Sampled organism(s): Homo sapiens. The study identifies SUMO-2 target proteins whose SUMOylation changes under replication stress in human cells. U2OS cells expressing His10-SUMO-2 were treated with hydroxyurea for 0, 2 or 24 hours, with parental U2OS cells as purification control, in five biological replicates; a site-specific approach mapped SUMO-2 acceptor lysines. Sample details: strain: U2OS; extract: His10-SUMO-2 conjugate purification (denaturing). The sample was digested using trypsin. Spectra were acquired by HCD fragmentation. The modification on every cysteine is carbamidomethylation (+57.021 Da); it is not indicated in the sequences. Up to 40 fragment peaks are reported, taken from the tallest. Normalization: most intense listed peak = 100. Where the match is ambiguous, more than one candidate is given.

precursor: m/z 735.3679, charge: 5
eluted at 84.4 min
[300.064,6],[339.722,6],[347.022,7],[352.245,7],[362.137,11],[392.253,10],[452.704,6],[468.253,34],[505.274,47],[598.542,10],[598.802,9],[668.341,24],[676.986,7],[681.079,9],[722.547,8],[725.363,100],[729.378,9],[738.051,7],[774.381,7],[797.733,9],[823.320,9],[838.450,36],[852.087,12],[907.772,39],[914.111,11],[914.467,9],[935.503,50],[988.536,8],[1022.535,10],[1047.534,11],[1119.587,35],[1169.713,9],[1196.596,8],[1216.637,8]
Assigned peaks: 505.274 -> y5, 668.341 -> y6 +Y, 725.363 -> y7 +G, 838.450 -> y8 +L, 935.503 -> y9 +P, 468.253 -> y9^2, 1022.535 -> y10 +S, 1119.587 -> y11 +P, 362.137 -> b3 +VDM(+15.99), 797.733 -> b21^3, 852.087 -> b22^3 +Y
Rank 1: VDM(+15.99)TTEEIDALVHREIISHNAYPSPLGYGGFPK
Conf.: probable
Runners-up: n/a
Mods: oxidation on M3
Formula: C164H250N42O52S
Calculated monoisotopic mass: 3671.7930 Da
Mass error: +2.8 ppm
Protein: Methionine aminopeptidase 1D, mitochondrial (METAP1D, Q6UB28)
Position in protein: 117-149
Organism: Homo sapiens